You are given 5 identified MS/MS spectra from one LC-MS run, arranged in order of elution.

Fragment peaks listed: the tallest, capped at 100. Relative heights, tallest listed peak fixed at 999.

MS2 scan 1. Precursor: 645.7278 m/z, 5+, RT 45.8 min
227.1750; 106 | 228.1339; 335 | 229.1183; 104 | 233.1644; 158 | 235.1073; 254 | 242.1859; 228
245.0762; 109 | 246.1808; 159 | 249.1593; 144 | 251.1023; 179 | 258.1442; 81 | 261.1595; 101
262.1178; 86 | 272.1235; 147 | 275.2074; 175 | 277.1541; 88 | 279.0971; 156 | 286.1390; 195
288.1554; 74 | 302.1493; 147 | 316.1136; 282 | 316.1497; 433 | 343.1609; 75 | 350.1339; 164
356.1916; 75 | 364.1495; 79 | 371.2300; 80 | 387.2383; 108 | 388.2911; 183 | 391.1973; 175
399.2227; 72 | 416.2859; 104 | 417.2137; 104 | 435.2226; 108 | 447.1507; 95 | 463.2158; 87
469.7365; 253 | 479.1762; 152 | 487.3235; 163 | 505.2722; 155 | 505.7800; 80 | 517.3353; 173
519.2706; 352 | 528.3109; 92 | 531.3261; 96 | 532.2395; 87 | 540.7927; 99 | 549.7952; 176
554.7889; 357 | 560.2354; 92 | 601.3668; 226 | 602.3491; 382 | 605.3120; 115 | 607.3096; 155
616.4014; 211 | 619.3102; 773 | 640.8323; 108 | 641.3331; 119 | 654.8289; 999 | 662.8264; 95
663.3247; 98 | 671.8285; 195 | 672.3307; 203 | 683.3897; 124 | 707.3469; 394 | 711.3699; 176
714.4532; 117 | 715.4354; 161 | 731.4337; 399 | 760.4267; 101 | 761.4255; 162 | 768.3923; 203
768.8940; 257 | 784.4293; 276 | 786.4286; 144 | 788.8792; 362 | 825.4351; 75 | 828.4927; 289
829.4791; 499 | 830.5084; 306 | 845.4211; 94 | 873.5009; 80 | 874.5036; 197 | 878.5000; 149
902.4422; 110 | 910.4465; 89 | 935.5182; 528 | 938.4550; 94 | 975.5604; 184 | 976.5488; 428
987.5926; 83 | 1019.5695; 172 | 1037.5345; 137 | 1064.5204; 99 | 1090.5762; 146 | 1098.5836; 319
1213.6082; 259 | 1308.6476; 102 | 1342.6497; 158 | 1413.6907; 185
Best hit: KVMWHGAQVAEAINLYAEDYGFDVELKK (99%)
Error: +0.4 ppm
Backbone bonds with an ion: 19 of 27
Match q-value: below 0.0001
Assigned peaks:
228.1339 → internal QV
229.1183 → internal VE
235.1073 → internal YA
242.1859 → internal LK
245.0762 → internal ED
249.1593 → internal LY-CO
251.1023 → internal DY-CO
272.1235 → internal AEA
275.2074 → y2
277.1541 → internal LY
279.0971 → internal DY
316.1136 → internal AED
356.1916 → internal GAQV
364.1495 → internal YAE
371.2300 → internal ELK
388.2911 → y3
391.1973 → internal NLY
469.7365 → b8++
479.1762 → internal YAED
517.3353 → y4
519.2706 → b9++
540.7927 → y9-H2O++
549.7952 → y9++
554.7889 → b10++
607.3096 → y10++
616.4014 → y5
619.3102 → b11++
654.8289 → b12++
662.8264 → y11-H2O++
663.3247 → y11-H2O++ 13C
671.8285 → y11++
672.3307 → y11++ 13C
707.3469 → y12++
711.3699 → b13++
731.4337 → y6
768.3923 → b14++
768.8940 → b14++ 13C
788.8792 → y13++
845.4211 → y14++
878.5000 → y7
902.4422 → y15++
935.5182 → y8
1037.5345 → b9
1098.5836 → y9
1213.6082 → y10
1308.6476 → b12
1342.6497 → y11
1413.6907 → y12

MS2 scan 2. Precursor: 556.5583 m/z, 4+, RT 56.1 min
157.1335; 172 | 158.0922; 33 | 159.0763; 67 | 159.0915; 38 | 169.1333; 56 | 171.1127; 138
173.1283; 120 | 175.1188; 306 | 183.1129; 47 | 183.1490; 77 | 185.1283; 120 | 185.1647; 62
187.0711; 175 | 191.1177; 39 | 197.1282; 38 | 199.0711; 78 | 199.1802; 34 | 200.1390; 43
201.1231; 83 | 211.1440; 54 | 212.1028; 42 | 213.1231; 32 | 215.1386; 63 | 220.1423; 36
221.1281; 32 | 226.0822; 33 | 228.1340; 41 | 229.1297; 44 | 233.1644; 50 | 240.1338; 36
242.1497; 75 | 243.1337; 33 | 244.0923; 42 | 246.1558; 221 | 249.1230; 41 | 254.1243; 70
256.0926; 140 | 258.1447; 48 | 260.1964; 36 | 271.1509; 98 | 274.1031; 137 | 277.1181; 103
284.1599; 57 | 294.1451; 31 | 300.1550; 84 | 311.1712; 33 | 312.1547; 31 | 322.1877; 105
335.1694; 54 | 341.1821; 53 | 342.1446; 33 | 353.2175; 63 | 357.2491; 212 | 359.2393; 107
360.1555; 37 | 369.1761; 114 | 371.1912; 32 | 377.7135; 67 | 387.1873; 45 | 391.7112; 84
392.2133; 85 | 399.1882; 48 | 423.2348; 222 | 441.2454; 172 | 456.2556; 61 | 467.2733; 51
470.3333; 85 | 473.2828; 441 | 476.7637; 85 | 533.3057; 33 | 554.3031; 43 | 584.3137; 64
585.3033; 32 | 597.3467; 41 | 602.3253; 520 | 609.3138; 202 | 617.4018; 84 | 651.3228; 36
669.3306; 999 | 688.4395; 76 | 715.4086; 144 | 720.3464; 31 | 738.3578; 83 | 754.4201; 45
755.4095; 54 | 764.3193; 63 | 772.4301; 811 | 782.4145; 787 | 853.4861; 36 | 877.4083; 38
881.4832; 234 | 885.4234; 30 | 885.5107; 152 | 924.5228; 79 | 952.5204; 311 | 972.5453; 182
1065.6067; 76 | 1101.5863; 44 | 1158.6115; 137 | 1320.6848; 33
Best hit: NRPVSDLVALGESLGLENLAR (99%)
Error: +1.0 ppm
Backbone bonds with an ion: 18 of 20
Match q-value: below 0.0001
Assigned peaks:
157.1335 → internal AL-CO
158.0922 → y1-NH3
159.0763 → internal GE-CO
169.1333 → internal PV-CO
171.1127 → internal VA
173.1283 → internal SL-CO
175.1188 → y1
183.1129 → internal SL-H2O
185.1283 → internal AL
187.0711 → internal GE
197.1282 → internal PV
200.1390 → internal NL-CO
201.1231 → internal SL
215.1386 → internal LE-CO
226.0822 → internal EN-H2O
228.1340 → internal NL
229.1297 → y2-NH3
240.1338 → internal SLG-H2O
242.1497 → internal ALG
243.1337 → internal LE
244.0923 → internal EN
246.1558 → y2
254.1243 → b2-NH3
256.0926 → internal GES-H2O
258.1447 → internal SLG
271.1509 → b2
274.1031 → internal GES
284.1599 → internal PVS
300.1550 → internal LGE
335.1694 → b6++
359.2393 → y3
371.1912 → internal ALGE
377.7135 → y7-H2O++
387.1873 → internal LGES
391.7112 → b7++
392.2133 → b7++ 13C
399.1882 → internal PVSD
441.2454 → b8++
456.2556 → y4-NH3
467.2733 → b4
473.2828 → y4
476.7637 → b9++
533.3057 → b10++
554.3031 → b5
584.3137 → y5-H2O
585.3033 → y5-NH3
602.3253 → y5
651.3228 → b6-H2O
669.3306 → b6
715.4086 → y6
754.4201 → y7-H2O
755.4095 → y7-NH3
772.4301 → y7
782.4145 → b7
853.4861 → a8
881.4832 → b8
885.5107 → y8
924.5228 → a9
952.5204 → b9
972.5453 → y9
1065.6067 → b10
1101.5863 → y10
1158.6115 → y11
1320.6848 → b13-H2O

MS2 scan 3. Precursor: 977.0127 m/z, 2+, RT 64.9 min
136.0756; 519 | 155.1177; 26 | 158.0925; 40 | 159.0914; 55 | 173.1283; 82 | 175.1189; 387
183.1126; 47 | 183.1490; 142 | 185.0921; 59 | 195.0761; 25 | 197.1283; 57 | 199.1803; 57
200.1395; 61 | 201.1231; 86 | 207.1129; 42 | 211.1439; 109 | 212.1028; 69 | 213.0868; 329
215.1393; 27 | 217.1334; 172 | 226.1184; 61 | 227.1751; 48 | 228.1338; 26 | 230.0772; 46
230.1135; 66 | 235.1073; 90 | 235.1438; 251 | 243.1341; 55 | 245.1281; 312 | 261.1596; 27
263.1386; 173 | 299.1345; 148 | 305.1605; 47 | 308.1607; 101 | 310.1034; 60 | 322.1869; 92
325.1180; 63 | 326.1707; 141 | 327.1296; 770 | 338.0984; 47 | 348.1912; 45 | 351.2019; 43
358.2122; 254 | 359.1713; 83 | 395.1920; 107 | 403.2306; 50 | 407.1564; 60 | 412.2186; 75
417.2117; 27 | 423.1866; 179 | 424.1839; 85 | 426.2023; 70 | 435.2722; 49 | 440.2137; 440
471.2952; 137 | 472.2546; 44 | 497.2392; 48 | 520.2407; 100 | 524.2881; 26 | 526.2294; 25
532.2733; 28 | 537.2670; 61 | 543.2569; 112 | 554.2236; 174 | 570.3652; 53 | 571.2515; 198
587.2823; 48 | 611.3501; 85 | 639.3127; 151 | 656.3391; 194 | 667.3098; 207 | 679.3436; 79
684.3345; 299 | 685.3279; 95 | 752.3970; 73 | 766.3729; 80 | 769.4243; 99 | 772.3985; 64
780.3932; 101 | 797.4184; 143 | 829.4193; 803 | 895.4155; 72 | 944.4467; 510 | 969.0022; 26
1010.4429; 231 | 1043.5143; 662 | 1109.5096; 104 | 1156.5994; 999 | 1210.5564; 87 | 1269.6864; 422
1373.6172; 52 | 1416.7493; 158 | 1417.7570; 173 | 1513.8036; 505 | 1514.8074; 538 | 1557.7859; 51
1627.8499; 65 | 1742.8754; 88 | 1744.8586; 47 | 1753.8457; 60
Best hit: IPDNPFILVDGSSYLFR (99%)
Error: +3.3 ppm
Backbone bonds with an ion: 13 of 16
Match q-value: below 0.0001
Assigned peaks:
136.0756 → Y immonium
158.0925 → y1-NH3
175.1189 → y1
183.1490 → a2
185.0921 → internal PD-CO
199.1803 → internal IL-CO
211.1439 → b2
212.1028 → internal NP
213.0868 → internal PD
217.1334 → internal PF-CO
227.1751 → internal IL
230.0772 → internal DN
245.1281 → internal PF
261.1596 → internal FI
305.1605 → y2-NH3
308.1607 → b3-H2O
322.1869 → y2
326.1707 → b3
327.1296 → internal PDN
358.2122 → internal PFI
359.1713 → internal NPF
412.2186 → a4
423.1866 → b4-NH3
424.1839 → internal PDNP
435.2722 → y3
440.2137 → b4
471.2952 → internal PFIL
472.2546 → internal NPFI
520.2407 → b5-NH3
537.2670 → b5
570.3652 → internal PFILV
571.2515 → internal PDNPF
656.3391 → a6
667.3098 → b6-NH3
684.3345 → b6
769.4243 → a7
772.3985 → y6
780.3932 → b7-NH3
797.4184 → b7
829.4193 → y7
944.4467 → y8
1043.5143 → y9
1156.5994 → y10
1269.6864 → y11
1416.7493 → y12
1417.7570 → y12 13C
1513.8036 → y13
1514.8074 → y13 13C
1627.8499 → y14
1742.8754 → y15
Apparently also in the isolation window: YVYALSLLDKEFDYTVDESFELDR/3 at m/z 977.47, with b2 263.1386, y3 403.2306, b3 426.2023, b4 497.2392, y4 532.2733, y5 679.3436, y6 766.3729, y7 895.4155, y8 1010.4429, y9 1109.5096, y10 1210.5564, y11 1373.6172, b13 1557.7859

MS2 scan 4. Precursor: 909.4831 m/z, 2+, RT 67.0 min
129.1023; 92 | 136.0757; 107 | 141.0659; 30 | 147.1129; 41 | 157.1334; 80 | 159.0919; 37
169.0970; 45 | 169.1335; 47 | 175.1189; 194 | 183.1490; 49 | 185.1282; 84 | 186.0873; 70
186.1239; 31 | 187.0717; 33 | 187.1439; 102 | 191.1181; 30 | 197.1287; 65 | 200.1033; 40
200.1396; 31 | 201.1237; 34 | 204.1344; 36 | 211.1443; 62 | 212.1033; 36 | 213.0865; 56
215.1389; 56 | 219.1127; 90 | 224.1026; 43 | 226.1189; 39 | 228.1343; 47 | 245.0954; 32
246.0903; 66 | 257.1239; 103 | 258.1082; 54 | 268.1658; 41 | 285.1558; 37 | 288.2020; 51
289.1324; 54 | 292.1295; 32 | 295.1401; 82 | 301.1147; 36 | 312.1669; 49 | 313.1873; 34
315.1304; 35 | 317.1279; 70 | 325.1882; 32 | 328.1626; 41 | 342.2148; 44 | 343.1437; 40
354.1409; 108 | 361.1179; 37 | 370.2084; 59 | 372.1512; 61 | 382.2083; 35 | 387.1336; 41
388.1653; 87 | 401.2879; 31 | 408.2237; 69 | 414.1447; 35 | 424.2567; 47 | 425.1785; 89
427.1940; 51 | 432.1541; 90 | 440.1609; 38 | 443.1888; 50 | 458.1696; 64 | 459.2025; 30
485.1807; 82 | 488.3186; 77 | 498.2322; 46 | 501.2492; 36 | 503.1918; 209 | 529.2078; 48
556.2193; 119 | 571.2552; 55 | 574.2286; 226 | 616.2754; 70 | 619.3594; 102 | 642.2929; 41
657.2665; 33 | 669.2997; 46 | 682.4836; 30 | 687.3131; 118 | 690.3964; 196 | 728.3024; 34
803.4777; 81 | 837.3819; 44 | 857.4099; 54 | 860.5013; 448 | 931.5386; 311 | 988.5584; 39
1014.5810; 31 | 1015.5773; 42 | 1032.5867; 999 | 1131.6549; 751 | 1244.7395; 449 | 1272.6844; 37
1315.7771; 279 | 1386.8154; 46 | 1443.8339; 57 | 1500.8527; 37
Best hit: ADMGGAALVTAGLAMSILR (99%)
Error: -1.3 ppm
Backbone bonds with an ion: 17 of 18
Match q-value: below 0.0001
Assigned peaks:
157.1334 → internal AL-CO
175.1189 → y1
185.1282 → internal AL
186.0873 → internal GGA
187.0717 → b2
200.1033 → internal GAA
201.1237 → internal VT
246.0903 → internal MGG
257.1239 → internal GGAA
288.2020 → y2
313.1873 → internal GAAL
317.1279 → internal MGGA
361.1179 → internal DMGG
401.2879 → y3
414.1447 → b5-H2O
432.1541 → b5
485.1807 → b6-H2O
488.3186 → y4
503.1918 → b6
556.2193 → b7-H2O
574.2286 → b7
619.3594 → y5
669.2997 → b8-H2O
687.3131 → b8
690.3964 → y6
803.4777 → y7
860.5013 → y8
931.5386 → y9
1014.5810 → y10-H2O
1032.5867 → y10
1131.6549 → y11
1244.7395 → y12
1315.7771 → y13
1386.8154 → y14
1443.8339 → y15
1500.8527 → y16

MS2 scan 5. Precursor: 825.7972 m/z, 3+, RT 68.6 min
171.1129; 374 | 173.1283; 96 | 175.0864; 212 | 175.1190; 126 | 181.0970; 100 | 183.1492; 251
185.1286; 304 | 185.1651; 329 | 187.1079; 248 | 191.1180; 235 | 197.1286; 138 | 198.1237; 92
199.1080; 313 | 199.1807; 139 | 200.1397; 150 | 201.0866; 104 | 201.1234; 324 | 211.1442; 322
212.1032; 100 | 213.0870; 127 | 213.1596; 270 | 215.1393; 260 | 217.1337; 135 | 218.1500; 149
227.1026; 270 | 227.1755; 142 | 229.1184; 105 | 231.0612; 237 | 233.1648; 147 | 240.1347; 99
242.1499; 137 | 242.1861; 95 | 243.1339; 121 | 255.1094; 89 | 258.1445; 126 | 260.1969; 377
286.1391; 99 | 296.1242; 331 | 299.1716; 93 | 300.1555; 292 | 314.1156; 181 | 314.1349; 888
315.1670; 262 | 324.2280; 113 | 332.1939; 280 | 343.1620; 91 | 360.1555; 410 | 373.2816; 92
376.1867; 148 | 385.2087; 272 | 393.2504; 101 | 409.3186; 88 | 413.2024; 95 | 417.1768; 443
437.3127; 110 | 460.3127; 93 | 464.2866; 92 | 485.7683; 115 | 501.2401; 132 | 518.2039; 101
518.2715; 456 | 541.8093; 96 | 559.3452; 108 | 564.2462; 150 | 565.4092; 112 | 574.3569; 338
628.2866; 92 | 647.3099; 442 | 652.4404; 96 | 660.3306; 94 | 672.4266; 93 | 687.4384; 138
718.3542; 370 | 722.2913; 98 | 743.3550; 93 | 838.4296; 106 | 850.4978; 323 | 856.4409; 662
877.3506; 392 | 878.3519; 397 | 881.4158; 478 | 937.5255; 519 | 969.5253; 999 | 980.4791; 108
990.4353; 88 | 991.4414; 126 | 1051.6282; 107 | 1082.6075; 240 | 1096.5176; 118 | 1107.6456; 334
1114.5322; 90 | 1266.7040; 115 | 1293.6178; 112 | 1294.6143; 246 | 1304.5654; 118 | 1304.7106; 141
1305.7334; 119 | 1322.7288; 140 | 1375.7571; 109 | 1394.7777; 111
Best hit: DDSSKPLLLIAGGTGLSYINSILK (99%)
Error: +2.7 ppm
Backbone bonds with an ion: 14 of 23
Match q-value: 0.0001
Assigned peaks:
231.0612 → b2
240.1347 → internal GLS-H2O
242.1499 → internal IAG
242.1861 → y2-H2O
258.1445 → internal GLS
260.1969 → y2
299.1716 → internal IAGG
315.1670 → internal INS
324.2280 → internal PLL
373.2816 → y3
437.3127 → internal PLLL
460.3127 → y4
541.8093 → b10++
574.3569 → y5
687.4384 → y6
743.3550 → b7
838.4296 → b8-H2O
850.4978 → y7
856.4409 → b8
937.5255 → y8
969.5253 → b9
1082.6075 → b10
1107.6456 → y10
1304.7106 → y13-H2O
1322.7288 → y13
1375.7571 → y14-H2O

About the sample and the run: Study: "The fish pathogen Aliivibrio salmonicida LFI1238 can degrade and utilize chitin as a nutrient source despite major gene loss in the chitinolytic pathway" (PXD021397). Organism(s): Aliivibrio salmonicida LFI1238. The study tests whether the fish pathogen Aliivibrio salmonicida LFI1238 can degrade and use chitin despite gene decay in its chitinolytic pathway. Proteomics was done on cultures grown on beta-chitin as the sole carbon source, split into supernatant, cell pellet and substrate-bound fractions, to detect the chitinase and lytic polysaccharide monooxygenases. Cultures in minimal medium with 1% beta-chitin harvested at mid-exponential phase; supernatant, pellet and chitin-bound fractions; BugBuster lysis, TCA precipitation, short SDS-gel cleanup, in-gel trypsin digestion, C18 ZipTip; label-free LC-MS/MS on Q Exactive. The sample: strain: LFI1238; medium: minimal medium with 1% beta-chitin as sole carbon source; time: mid-exponential phase. Protease used: trypsin. Mass spectrometer Q Exactive, fragmentation HCD.